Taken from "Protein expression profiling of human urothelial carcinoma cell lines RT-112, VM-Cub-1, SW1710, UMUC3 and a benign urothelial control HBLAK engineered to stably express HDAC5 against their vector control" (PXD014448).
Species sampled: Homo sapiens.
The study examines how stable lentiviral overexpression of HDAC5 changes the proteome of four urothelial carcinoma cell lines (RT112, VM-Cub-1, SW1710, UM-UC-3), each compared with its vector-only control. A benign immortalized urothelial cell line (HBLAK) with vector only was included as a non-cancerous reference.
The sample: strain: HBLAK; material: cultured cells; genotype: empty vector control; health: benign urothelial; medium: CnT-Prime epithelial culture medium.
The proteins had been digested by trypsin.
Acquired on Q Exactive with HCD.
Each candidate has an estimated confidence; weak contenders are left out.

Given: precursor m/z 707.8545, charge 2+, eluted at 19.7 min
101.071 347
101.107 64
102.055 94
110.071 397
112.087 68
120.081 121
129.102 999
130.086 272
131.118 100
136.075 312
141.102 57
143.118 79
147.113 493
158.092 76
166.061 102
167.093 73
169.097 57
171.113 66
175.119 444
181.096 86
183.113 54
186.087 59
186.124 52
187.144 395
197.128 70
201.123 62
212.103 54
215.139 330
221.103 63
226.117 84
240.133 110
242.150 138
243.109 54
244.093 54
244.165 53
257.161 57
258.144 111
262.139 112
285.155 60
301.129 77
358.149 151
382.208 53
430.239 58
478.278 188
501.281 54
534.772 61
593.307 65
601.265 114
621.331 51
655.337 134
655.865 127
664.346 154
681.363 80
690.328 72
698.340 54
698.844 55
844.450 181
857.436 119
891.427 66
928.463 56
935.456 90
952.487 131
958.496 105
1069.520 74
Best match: LQGM(+57.02)APAAGADLDK
How sure: doubtful
Not ruled out: (+57.02)-LQGMAPAAGADLDK (doubtful)
Too few site-determining ions to place the modification firmly.
Fragment annotation for the leading candidate: 147.113 y1; 262.139 y2; 857.436 y9; 928.463 y10; 242.150 b2; 129.102 y1-H2O; 130.086 y1-NH3; 698.844 precursor-H2O(2+); 101.071 Q immonium; 101.107 K immonium